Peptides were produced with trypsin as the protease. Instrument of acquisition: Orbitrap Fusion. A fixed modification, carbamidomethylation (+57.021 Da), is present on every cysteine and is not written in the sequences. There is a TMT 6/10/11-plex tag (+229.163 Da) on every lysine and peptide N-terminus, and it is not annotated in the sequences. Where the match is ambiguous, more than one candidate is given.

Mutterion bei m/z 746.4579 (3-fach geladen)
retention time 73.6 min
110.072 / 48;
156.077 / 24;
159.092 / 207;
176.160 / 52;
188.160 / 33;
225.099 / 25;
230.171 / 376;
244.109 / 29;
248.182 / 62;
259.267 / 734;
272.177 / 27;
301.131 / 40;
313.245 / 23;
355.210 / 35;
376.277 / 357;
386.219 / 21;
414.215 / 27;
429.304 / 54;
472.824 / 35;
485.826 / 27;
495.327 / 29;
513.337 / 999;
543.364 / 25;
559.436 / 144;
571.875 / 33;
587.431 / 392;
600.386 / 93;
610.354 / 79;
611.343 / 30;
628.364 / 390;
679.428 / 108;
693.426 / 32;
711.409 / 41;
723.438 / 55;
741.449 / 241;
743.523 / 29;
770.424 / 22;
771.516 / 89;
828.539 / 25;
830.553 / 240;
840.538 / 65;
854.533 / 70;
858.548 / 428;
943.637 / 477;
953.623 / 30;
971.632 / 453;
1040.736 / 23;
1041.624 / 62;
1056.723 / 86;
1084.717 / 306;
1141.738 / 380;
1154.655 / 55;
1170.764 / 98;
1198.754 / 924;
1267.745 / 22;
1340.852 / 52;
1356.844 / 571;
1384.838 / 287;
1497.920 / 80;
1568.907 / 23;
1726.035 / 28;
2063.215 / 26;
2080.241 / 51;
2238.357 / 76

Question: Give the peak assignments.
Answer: 376.277 -> y1 | 513.337 -> y2 | 587.431 -> b1 | 771.516 -> b3 | 858.548 -> b4 | 971.632 -> b5 | 1084.717 -> b6 | 1141.738 -> b7 | 1198.754 -> b8 | 1384.838 -> b9 | 1497.920 -> b10 | 495.327 -> y2-H2O | 610.354 -> y3-NH3 | 723.438 -> y4-NH3 | 840.538 -> b4-H2O | 953.623 -> b5-H2O | 559.436 -> a1 | 743.523 -> a3 | 830.553 -> a4 | 943.637 -> a5 | 1056.723 -> a6 | 1170.764 -> a8 | 1356.844 -> a9 | 244.109 -> int(GW) | 301.131 -> int(GGW) | 414.215 -> int(LGGW) | 110.072 -> Imm-H | 159.092 -> Imm-W | 230.171 -> tag ion

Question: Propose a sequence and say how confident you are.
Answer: KPSSILGGWIINHK (very likely)

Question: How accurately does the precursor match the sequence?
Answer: The computed m/z is 746.4628; the error is therefore -6.5 ppm.

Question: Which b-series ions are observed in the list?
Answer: b1, b3, b4, b5, b6, b7, b8, b9 and b10.

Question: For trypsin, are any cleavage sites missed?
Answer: No site was missed.